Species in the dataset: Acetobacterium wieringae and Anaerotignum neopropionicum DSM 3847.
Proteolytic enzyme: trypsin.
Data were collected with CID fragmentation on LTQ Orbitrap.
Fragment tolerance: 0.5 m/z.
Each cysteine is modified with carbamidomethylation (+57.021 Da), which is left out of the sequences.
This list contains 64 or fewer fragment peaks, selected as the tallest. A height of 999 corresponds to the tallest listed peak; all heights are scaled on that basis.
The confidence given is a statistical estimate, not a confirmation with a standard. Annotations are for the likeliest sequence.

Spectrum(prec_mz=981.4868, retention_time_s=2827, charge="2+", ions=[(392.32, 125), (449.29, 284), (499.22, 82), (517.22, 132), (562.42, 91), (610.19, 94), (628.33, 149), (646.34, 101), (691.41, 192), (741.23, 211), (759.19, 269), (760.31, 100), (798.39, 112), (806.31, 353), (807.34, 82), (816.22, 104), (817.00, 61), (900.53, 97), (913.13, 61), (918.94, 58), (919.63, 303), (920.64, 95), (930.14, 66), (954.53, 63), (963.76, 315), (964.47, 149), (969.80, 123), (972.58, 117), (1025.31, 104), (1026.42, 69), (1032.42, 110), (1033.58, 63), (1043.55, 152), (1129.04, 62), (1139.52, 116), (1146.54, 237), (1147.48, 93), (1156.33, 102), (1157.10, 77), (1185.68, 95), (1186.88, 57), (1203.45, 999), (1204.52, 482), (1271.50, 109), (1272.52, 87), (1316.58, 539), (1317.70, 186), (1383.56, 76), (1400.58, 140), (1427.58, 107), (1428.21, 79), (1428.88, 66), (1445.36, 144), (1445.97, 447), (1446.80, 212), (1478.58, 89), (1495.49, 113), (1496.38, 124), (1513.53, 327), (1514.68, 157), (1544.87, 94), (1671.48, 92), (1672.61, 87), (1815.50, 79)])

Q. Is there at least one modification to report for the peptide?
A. No modifications to list.

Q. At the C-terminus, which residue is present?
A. K (lysine).

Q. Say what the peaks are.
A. y4 (392.32) | y5 (449.29) | y6 (562.42) | y7 (691.41) | y8 (806.31) | y9 (919.63) | y10 (1032.42) | y11 (1146.54) | y12 (1203.45) | y13 (1316.58) | y14 (1445.97) | y15 (1544.87) | b6 (517.22) | b7 (646.34) | b8 (759.19) | b9 (816.22) | b10 (930.14) | b11 (1043.55) | b12 (1156.33) | b13 (1271.50) | b14 (1400.58) | b15 (1513.53) | y14-NH3 (1428.88) | y18-H2O²⁺ (900.53) | b6-H2O (499.22) | b7-H2O (628.33) | b8-H2O (741.23) | b9-H2O (798.39) | b10-NH3 (913.13) | b11-H2O (1025.31) | b12-NH3 (1139.52) | b14-NH3 (1383.56) | parent-H2O²⁺ (972.58) | b8 13C (760.31) | y8 13C (807.34) | y9 13C (920.64) | y10 13C (1033.58) | y11 13C (1147.48) | y12 13C (1204.52) | b13 13C (1272.52) | y13 13C (1317.70) | y14 13C (1446.80) | b15 13C (1514.68)

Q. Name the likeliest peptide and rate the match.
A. SGSDAVEIGNLLDEIGTGSK
Confidence: almost certain
Also possible: -